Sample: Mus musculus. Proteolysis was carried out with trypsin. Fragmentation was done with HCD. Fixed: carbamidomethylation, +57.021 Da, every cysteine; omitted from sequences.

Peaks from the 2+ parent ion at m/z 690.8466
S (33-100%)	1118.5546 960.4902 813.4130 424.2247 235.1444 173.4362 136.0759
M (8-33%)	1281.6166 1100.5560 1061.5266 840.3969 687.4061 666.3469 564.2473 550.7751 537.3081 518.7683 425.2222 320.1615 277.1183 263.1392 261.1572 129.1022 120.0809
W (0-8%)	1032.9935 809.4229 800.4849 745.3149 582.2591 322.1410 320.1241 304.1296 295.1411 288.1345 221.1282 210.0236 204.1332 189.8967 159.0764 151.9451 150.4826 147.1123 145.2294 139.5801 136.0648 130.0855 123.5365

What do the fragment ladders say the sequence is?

Neutral mass 1379.679 Da (precursor m/z 690.8466, 2+).

y ions: C-terminus first, starting mass water plus a proton (19.018):
y1 147.1123: +128.0945 = K
y2 204.1332: +57.0209 = G
y3 261.1572: +57.0240 = G
y4 424.2247: +163.0675 = Y
y5 537.3081: +113.0834 = L/I
y6 666.3469: +129.0388 = E
y7 813.4130: +147.0661 = F
y8 960.4902: +147.0772 = F
y9 1061.5266: +101.0364 = T
y10 1118.5546: +57.0280 = G
y11 1281.6166: +163.0620 = Y
The last y ion falls 99.07 short of MH+, which corresponds to V

With a proton (1.007) as the starting point, the b ladder from the N-terminus reads:
b2 263.1392: +262.1319 = tentatively V + Y, order unknown
b3 320.1615: +57.0223 = G

Answer: the peptide is VYGTFFEIYGGK, with calculated mass 1379.676 Da. Telling L from I takes more than these masses.

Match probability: 0.99
Explained peaks: y1 +K 147.1123; y2 +G 204.1332; y3 +G 261.1572; y4 +Y 424.2247; y5 +I 537.3081; y6 +E 666.3469; y7 +F 813.4130; y8 +F 960.4902; y9 +T 1061.5266; y10 +G 1118.5546; y11 +Y 1281.6166; b2 +VY 263.1392; b3 +G 320.1615; y1-H2O 129.1022; y1-NH3 130.0855; y10-H2O 1100.5560; y10-H2O++ 550.7751; a2 235.1444; internal-GT 159.0764; internal-FE 277.1183; internal-YGT-H2O 304.1296; internal-YGT 322.1410; Imm-F 120.0809; Imm-Y 136.0759